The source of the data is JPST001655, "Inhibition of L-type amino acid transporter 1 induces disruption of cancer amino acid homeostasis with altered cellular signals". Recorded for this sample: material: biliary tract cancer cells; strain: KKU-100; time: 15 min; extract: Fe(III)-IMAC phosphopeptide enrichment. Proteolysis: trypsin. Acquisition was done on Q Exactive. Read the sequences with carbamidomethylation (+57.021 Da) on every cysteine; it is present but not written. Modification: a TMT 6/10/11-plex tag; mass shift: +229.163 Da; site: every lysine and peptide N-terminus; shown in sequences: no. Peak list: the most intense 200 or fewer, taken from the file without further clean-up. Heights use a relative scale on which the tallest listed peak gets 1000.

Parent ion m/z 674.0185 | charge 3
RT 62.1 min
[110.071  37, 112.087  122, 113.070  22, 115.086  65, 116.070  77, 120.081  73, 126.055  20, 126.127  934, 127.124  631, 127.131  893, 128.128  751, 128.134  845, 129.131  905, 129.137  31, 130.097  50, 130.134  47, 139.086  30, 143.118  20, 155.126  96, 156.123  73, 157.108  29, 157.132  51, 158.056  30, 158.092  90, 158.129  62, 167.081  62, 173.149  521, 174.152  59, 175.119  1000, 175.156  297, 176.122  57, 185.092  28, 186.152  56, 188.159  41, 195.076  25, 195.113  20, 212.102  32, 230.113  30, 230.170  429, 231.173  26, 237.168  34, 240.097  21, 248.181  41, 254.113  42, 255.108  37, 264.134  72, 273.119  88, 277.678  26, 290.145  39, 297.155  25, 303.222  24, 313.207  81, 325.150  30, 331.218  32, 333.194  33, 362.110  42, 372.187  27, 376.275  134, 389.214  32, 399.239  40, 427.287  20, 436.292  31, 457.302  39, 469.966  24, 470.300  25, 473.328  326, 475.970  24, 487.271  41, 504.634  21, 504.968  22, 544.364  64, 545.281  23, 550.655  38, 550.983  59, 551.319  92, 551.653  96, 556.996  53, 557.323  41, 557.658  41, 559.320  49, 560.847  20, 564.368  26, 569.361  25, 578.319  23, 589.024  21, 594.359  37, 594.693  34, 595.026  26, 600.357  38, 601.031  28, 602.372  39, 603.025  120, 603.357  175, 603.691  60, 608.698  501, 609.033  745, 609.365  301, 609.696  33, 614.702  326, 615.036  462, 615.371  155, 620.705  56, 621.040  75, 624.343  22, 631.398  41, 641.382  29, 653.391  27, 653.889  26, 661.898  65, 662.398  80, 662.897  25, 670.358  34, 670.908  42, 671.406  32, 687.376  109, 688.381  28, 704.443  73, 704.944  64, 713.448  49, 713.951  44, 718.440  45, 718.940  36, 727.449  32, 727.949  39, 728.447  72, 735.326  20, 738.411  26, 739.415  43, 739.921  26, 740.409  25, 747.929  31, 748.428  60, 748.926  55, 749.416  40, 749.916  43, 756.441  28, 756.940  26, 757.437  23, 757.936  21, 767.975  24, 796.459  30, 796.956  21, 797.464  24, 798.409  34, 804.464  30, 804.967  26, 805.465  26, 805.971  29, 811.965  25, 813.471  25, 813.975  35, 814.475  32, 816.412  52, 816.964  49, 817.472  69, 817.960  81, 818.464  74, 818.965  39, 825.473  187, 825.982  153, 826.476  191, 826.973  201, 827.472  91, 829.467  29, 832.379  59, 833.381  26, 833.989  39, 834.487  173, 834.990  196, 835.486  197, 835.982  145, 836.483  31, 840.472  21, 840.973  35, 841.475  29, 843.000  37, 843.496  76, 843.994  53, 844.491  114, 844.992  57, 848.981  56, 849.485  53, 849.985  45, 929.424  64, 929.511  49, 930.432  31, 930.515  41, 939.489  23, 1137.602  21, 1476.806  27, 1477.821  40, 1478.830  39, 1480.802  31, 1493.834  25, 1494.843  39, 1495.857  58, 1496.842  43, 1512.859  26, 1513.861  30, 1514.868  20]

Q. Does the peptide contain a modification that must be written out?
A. Yes - phosphorylation on T1 and phosphorylation on S3.

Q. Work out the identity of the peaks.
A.
175.119: y1
290.145: y2
389.214: y3
195.113: y3++
559.320: y5
687.376: y6
816.412: y7
929.511: y8
157.108: y1-H2O
158.092: y1-NH3
273.119: y2-NH3
372.187: y3-NH3
670.358: y6-NH3
798.409: y7-H2O
756.441: y11-H3PO4++
816.964: b10-H3PO4++
112.087: imm. R-NH3
230.170: whole tag
126.127: reporter
127.124: reporter
127.131: reporter
128.128: reporter
128.134: reporter
129.131: reporter
129.137: reporter
130.134: reporter
176.122: y1 iso1
231.173: whole tag iso1
688.381: y6 iso1
756.940: y11-H3PO4++ iso1
757.437: y11-H3PO4++ iso2
757.936: y11-H3PO4++ iso3
817.472: b10-H3PO4++ iso1
930.515: y8 iso1

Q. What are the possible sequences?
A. {"T(ph)KS(ph)RIEQGIVDR": 0.99}

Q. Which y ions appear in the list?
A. y1, y2, y3, y5, y6, y7 and y8.

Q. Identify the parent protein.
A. Volume-regulated anion channel subunit LRRC8A (LRRC8A, Q8IWT6), residues 215 to 226.